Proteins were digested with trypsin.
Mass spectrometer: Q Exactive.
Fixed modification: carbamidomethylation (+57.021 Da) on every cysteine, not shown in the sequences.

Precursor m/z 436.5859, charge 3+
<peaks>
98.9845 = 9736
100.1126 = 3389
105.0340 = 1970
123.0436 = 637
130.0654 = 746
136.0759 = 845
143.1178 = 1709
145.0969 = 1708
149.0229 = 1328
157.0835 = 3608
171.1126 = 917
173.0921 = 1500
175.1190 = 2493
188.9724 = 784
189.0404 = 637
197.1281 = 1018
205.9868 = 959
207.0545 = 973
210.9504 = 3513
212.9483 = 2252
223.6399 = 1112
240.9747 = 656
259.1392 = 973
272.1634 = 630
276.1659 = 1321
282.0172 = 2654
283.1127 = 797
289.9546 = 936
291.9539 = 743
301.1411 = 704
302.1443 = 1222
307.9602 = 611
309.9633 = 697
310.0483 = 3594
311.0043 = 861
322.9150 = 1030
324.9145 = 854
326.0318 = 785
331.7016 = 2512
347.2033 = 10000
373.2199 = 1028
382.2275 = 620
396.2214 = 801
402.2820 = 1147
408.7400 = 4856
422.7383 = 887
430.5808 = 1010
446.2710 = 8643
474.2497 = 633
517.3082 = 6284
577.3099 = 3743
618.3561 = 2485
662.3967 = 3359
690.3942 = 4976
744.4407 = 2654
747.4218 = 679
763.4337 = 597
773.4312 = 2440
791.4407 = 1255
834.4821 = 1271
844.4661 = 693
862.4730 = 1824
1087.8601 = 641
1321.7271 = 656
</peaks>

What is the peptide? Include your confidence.
1. YRISGLTAVATR | 0.99

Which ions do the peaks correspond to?
347.2033 y3
446.2710 y4
517.3082 y5
690.3942 b6
577.3099 b5
662.3967 a6
175.1190 y1
618.3561 y6
773.4312 b7-H2O
862.4730 b8
143.1178 GL-CO internal
145.0969 TA-CO internal
173.0921 TA internal
276.1659 y2
834.4821 a8
791.4407 b7
223.6399 y4²⁺
430.5808 parent-H2O³⁺
259.1392 y2-NH3
171.1126 GL internal
422.7383 b8-H2O²⁺
136.0759 imm Y
396.2214 b7²⁺
844.4661 b8-H2O